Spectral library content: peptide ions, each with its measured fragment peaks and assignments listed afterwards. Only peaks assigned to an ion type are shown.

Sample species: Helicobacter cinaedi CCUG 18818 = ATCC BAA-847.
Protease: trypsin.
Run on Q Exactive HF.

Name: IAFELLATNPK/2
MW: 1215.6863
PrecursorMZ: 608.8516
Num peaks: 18
120.081 100 F immonium
129.102 70 y(1)-H2O
130.086 18 y(1)-NH3
147.113 30 y(1)
157.134 37 a(2)
185.129 38 b(2)
226.155 16 y(2)-H2O
244.165 41 y(2)
348.159 14 int AFE
358.208 23 y(3)
459.258 27 y(4)
461.244 14 b(4)
530.292 45 y(5)
643.378 52 y(6)
756.468 41 y(7)
885.522 34 y(8)
1032.582 28 y(9)
1103.593 13 y(10)
Reliability: 99%

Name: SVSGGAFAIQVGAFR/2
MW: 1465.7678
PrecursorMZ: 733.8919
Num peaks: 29
120.081 22 F immonium
145.061 5 int SG
159.113 100 a(2)
175.119 15 y(1)
187.108 33 b(2)
202.082 21 int SGG
219.111 8 int AF
256.129 5 b(3)-H2O
273.120 21 int SGGA
305.161 6 y(2)-NH3
313.150 4 b(4)-H2O
313.187 4 int AIQ
322.186 8 y(2)
347.172 4 int GAFA
370.171 19 b(5)-H2O
393.222 5 y(3)
441.209 17 b(6)-H2O
450.246 36 y(4)
549.315 31 y(5)
588.275 6 b(7)-H2O
660.346 9 y(6)-NH3
677.373 60 y(6)
790.455 70 y(7)
861.493 93 y(8)
1008.562 92 y(9)
1079.600 21 y(10)
1136.621 25 y(11)
1193.643 32 y(12)
1280.675 75 y(13)
Reliability: 99%